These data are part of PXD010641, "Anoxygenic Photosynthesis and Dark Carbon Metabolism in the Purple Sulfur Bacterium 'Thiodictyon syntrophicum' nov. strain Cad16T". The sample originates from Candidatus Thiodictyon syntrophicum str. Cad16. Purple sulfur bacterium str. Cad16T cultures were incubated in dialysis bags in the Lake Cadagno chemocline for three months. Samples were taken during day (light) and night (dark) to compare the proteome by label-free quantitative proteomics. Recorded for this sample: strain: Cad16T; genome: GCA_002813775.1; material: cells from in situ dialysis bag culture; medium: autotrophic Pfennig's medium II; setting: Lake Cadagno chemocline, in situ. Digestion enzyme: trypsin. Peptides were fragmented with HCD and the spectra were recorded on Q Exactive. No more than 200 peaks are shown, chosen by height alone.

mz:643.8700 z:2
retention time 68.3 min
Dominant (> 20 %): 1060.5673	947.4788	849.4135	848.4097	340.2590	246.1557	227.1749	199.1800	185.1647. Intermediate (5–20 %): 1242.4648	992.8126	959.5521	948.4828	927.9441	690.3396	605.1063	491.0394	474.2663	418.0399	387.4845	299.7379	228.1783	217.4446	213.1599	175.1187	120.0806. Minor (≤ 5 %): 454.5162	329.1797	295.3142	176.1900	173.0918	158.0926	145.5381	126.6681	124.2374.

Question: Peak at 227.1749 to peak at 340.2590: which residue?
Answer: The peaks are 113.0841 apart, matching leucine or isoleucine (L/I) with residue mass 113.0841.

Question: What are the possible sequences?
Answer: LLLVGTTDLDAR
Match probability: 99%
Runners-up: nothing close

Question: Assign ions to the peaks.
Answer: 158.0926 is y1-NH3, 175.1187 is y1, 185.1647 is LV-CO internal, 199.1800 is a2, 213.1599 is LV internal, 227.1749 is b2, 228.1783 is b2 isotope, 246.1557 is y2, 340.2590 is b3, 474.2663 is y4, 690.3396 is y6, 848.4097 is y8, 849.4135 is y8 isotope, 947.4788 is y9, 948.4828 is y9 isotope, 1060.5673 is y10

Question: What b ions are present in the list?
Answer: b2 and b3.